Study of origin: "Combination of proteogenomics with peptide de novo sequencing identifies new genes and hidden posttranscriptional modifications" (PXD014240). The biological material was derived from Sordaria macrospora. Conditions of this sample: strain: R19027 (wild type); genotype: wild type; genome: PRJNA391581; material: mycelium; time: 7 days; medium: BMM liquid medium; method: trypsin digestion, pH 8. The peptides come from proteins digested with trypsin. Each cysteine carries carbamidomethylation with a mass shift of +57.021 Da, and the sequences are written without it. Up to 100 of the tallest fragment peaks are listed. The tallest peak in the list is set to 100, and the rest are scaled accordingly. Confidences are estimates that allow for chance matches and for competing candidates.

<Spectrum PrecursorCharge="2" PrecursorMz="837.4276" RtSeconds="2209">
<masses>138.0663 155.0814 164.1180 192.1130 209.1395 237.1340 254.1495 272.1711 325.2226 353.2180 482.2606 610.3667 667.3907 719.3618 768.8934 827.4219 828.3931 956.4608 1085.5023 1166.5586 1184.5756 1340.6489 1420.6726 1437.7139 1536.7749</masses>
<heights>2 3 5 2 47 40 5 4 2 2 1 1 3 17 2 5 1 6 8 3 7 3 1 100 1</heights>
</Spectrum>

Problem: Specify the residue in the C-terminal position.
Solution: Arginine, written R.

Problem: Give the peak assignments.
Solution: 272.1711 (y2 +PR); 610.3667 (y6); 667.3907 (y7 +G); 827.4219 (y8 +C); 956.4608 (y9 +E); 1085.5023 (y10 +E); 1184.5756 (y11 +V); 1340.6489 (y13 +GV); 1437.7139 (y14 +P); 719.3618 (y14^2); 1536.7749 (y15 +V); 768.8934 (y15^2); 237.1340 (b2 +HV); 1166.5586 (y11-H2O); 1420.6726 (y14-NH3); 209.1395 (a2); 155.0814 (internal-PG); 254.1495 (internal-VPG); 353.2180 (internal-VPGV); 482.2606 (internal-PGVVE)

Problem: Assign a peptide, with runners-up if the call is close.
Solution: HVPGVVEECGPAGIPR 99%

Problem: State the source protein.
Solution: Acetoacetyl-CoA synthetase (SMACR_01882, A0A8S8ZT66), residues 626 to 641.

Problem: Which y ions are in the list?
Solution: y2, y6, y7, y8, y9, y10, y11, y13, y14 and y15.

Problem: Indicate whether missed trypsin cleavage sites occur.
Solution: No missed sites.

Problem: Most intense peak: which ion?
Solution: m/z 1437.7139 is y14: the last 14 residues (PGVVEECGPAGIPR), charge 1+.